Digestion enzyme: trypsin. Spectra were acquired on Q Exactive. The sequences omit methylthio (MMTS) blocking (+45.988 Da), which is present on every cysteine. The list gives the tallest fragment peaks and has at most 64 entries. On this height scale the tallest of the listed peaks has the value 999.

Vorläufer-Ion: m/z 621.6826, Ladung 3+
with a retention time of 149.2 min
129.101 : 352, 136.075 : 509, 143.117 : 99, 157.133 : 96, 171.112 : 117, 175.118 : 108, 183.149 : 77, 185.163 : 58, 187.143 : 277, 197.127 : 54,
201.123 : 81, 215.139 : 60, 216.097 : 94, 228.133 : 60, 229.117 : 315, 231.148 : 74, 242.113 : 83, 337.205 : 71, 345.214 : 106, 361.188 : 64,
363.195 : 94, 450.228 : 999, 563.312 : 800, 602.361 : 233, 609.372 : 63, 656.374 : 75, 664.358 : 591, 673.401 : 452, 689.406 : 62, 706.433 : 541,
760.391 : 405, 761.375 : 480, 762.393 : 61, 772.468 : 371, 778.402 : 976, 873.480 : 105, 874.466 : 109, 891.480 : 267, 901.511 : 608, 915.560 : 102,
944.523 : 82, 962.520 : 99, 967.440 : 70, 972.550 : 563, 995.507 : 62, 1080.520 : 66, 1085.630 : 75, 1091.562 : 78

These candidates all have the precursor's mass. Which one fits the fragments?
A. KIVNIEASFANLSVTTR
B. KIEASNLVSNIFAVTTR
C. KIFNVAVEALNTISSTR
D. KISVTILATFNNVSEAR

Candidate C. How many b and y ions match? 2 for A, 1 for B, 16 for C and 1 for D.

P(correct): 0.99
Marked peaks: y4 450.228; y7 778.402; y5 563.312; b8 901.511; y6 664.358; b9 972.550; y7-NH3 761.375; b6 673.401; y7-H2O 760.391; b7 772.468; internal VE 229.117; internal TI-CO 187.143; y8 891.480; b5 602.361; internal VA 171.112; y8-NH3 874.466; y1 175.118; y8-H2O 873.480; internal VA-CO 143.117; y9 962.520; y3 363.195; internal NT 216.097; internal IS 201.123; y10 1091.562; b6-NH3 656.374; b10 1085.630; b6²⁺ 337.205; internal TI 215.139; internal LN 228.133; internal TI-H2O 197.127